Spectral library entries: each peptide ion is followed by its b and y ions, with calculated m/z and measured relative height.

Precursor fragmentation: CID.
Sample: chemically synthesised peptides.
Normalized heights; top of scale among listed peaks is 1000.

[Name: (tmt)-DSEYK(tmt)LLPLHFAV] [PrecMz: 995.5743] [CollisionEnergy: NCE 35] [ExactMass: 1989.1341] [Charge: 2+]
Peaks
345.197 Th / 60 [b_1]
455.281 Th / 10 [y_8^2]
473.251 Th / 60 [y_4]
561.272 Th / 50 [b_3]
586.335 Th / 10 [y_5]
597.842 Th / 70 [b_6^2]
654.384 Th / 380 [b_7^2]
683.388 Th / 240 [y_6]
702.911 Th / 60 [b_8^2]
715.442 Th / 40 [y_10^2]
724.335 Th / 30 [b_4]
759.453 Th / 380 [b_9^2]
779.963 Th / 20 [y_11^2]
796.472 Th / 50 [y_7]
823.479 Th / 80 [y_12^2]
827.982 Th / 1000 [b_10^2]
901.516 Th / 760 [b_11^2]
909.556 Th / 20 [y_8]
937.035 Th / 840 [b_12^2]
1081.593 Th / 100 [b_5]
1194.677 Th / 210 [b_6]
1266.814 Th / 20 [y_9]
1307.761 Th / 840 [b_7]
1404.814 Th / 20 [b_8]
1429.877 Th / 30 [y_10]
1517.898 Th / 140 [b_9]
1645.952 Th / 60 [y_12]

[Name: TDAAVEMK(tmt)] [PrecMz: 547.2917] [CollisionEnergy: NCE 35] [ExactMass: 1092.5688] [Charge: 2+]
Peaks
217.082 Th / 40 [b_2]
288.119 Th / 110 [b_3]
359.156 Th / 290 [b_4]
368.217 Th / 10 [y_4^2]
376.276 Th / 770 [y_1]
403.736 Th / 20 [y_5^2]
439.254 Th / 300 [y_6^2]
458.225 Th / 560 [b_5]
496.768 Th / 170 [y_7^2]
507.316 Th / 560 [y_2]
587.267 Th / 300 [b_6]
636.359 Th / 1000 [y_3]
718.308 Th / 280 [b_7]
735.427 Th / 340 [y_4]
806.464 Th / 120 [y_5]
877.501 Th / 30 [y_6]

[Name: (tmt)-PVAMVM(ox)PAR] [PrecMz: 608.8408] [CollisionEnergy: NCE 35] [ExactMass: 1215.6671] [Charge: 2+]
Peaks
175.119 Th / 167 [y_1]
246.156 Th / 30 [y_2]
327.223 Th / 76 [b_1]
343.209 Th / 318 [y_3]
360.680 Th / 30 [y_6^2]
426.291 Th / 666 [b_2]
445.733 Th / 106 [y_8^2]
490.244 Th / 212 [y_4]
497.328 Th / 455 [b_3]
589.313 Th / 742 [y_5]
628.369 Th / 485 [b_4]
720.353 Th / 348 [y_6]
727.437 Th / 1000 [b_5]
791.390 Th / 439 [y_7]
874.473 Th / 909 [b_6]
890.459 Th / 167 [y_8]
971.526 Th / 303 [b_7]
1042.563 Th / 394 [b_8]

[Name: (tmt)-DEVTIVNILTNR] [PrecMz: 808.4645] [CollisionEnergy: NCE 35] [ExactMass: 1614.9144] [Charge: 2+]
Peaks
289.162 Th / 13 [y_2]
345.197 Th / 461 [b_1]
365.714 Th / 13 [y_6^2]
390.210 Th / 64 [y_3]
474.240 Th / 885 [b_2]
503.294 Th / 154 [y_4]
522.314 Th / 13 [y_9^2]
571.848 Th / 38 [y_10^2]
573.308 Th / 423 [b_3]
616.378 Th / 77 [y_5]
636.370 Th / 26 [y_11^2]
674.356 Th / 551 [b_4]
730.421 Th / 410 [y_6]
787.440 Th / 756 [b_5]
829.489 Th / 500 [y_7]
886.508 Th / 500 [b_6]
942.573 Th / 359 [y_8]
1000.551 Th / 654 [b_7]
1043.621 Th / 1000 [y_9]
1113.635 Th / 449 [b_8]
1142.689 Th / 692 [y_10]
1226.719 Th / 218 [b_9]
1271.732 Th / 461 [y_11]
1327.767 Th / 51 [b_10]
1441.810 Th / 115 [b_11]

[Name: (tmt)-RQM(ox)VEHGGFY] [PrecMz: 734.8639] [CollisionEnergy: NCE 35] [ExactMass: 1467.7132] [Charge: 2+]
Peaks
329.150 Th / 44 [y_2]
386.171 Th / 132 [y_3]
443.193 Th / 44 [y_4]
445.242 Th / 162 [b_5^2]
513.771 Th / 323 [b_6^2]
514.330 Th / 427 [b_2]
542.282 Th / 338 [b_7^2]
570.793 Th / 750 [b_8^2]
580.251 Th / 1000 [y_5]
644.327 Th / 956 [b_9^2]
661.365 Th / 206 [b_3]
709.294 Th / 147 [y_6]
760.434 Th / 147 [b_4]
808.362 Th / 132 [y_7]
889.476 Th / 706 [b_5]
955.398 Th / 44 [y_8]
1026.535 Th / 103 [b_6]
1083.456 Th / 59 [y_9]

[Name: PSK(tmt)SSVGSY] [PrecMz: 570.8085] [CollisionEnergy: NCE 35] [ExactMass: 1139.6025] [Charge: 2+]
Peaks
182.081 Th / 135 [y_1]
185.092 Th / 31 [b_2]
269.113 Th / 125 [y_2]
315.195 Th / 302 [b_4^2]
326.135 Th / 125 [y_3]
358.711 Th / 135 [b_5^2]
408.245 Th / 385 [b_6^2]
425.203 Th / 188 [y_4]
436.756 Th / 156 [b_7^2]
478.766 Th / 31 [y_7^2]
480.272 Th / 1000 [b_8^2]
512.235 Th / 125 [y_5]
522.282 Th / 73 [y_8^2]
542.350 Th / 490 [b_3]
599.267 Th / 125 [y_6]
629.382 Th / 302 [b_4]
716.414 Th / 406 [b_5]
815.482 Th / 573 [b_6]
872.504 Th / 125 [b_7]
956.525 Th / 115 [y_7]
959.536 Th / 31 [b_8]
1043.557 Th / 52 [y_8]

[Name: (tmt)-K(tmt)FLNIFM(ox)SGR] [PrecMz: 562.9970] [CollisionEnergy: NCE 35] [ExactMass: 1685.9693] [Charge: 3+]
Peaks
424.294 Th / 1000 [b_3^2]
481.315 Th / 1000 [b_4^2]
537.857 Th / 1000 [b_5^2]
611.392 Th / 500 [b_6^2]
684.909 Th / 500 [b_7^2]
734.497 Th / 500 [b_2]